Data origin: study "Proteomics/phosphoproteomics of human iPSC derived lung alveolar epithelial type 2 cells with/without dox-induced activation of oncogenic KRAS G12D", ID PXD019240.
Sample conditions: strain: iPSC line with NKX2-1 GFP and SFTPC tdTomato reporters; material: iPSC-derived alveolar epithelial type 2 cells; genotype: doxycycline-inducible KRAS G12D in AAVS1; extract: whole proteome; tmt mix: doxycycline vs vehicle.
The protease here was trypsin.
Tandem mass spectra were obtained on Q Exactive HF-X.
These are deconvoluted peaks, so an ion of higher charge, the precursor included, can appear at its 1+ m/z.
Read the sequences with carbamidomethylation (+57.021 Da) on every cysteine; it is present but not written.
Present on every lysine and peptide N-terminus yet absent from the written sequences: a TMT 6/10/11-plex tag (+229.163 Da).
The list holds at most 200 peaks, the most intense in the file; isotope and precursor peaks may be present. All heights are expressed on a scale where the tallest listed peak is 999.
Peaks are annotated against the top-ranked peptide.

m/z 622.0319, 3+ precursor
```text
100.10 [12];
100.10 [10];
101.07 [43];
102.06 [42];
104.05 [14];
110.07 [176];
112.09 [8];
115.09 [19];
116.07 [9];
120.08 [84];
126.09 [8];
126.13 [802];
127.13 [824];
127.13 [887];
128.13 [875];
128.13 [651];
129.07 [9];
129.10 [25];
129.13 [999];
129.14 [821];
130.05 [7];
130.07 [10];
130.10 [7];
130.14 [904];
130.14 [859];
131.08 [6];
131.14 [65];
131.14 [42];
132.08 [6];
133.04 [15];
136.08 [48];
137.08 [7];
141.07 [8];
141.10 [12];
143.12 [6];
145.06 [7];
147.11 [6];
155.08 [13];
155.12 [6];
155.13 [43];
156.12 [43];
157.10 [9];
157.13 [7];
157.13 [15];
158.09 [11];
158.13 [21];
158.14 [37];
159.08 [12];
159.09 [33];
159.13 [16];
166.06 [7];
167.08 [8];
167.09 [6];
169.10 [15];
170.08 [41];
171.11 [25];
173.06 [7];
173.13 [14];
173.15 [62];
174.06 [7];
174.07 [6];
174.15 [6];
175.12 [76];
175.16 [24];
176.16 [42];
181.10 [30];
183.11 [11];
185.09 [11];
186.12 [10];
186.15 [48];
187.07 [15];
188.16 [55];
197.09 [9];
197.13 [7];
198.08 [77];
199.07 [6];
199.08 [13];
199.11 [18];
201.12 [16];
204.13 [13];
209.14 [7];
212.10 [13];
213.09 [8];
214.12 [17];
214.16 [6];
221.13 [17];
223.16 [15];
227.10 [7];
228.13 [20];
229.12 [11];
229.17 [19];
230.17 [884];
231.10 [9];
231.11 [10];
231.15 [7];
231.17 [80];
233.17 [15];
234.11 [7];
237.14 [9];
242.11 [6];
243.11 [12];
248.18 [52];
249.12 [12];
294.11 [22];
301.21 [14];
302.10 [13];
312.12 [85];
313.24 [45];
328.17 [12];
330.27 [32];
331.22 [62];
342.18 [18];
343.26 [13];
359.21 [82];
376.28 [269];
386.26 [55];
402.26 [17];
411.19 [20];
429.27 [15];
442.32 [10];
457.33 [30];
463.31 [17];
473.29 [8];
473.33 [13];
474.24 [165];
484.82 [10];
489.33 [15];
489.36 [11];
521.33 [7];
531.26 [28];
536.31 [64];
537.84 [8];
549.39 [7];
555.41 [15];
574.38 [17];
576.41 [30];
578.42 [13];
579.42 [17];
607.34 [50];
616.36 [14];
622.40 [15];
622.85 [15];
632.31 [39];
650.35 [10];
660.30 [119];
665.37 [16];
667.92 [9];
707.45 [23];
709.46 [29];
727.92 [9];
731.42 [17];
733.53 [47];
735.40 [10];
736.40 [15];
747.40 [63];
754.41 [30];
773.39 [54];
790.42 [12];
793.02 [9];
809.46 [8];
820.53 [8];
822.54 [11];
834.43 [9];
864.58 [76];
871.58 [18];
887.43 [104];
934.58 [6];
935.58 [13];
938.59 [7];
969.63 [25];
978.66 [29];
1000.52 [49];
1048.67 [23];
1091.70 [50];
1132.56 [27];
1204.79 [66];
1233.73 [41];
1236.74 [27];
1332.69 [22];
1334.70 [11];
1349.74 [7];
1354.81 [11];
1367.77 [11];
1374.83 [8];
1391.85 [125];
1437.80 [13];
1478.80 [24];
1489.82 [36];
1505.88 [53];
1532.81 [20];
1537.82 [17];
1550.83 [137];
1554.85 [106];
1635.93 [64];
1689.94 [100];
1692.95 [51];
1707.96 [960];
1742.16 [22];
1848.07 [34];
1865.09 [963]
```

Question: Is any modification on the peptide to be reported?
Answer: None to report.

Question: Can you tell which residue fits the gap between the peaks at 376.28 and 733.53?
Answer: Spacing 357.25 -> lysine (K) with a TMT 6/10/11-plex tag, residue mass 357.26.

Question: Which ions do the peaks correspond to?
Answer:
102.06 imm E
104.05 imm M
126.13 reporter
127.13 reporter
127.13 reporter
128.13 reporter
128.13 reporter
129.13 reporter
129.14 reporter
130.14 reporter
130.14 reporter
131.14 reporter
131.14 reporter
230.17 cleaved tag
331.22 a1
359.21 b1
376.28 y1
474.24 b2
489.33 y4²⁺
531.26 b3
537.84 y5-NH3²⁺
616.36 precursor-NH3³⁺
632.31 a4
660.30 b4
733.53 y2
736.40 b9-NH3²⁺
773.39 b5
864.58 y3
887.43 b6
1000.52 b7
1091.70 y5
1204.79 y6
1505.88 y9

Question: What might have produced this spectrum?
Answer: EDGELNLMKK
Certainty: 99%

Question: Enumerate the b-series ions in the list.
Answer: b1, b2, b3, b4, b5, b6 and b7.

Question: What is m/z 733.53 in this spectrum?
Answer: The ion y2 accounts for m/z 733.53: the last 2 residues (KK), charge 1+.

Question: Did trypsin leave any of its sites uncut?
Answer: Yes: after K9 (1 in all).

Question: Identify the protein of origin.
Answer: FACT complex subunit SPT16 (SUPT16H, Q9Y5B9), residues 176 to 185.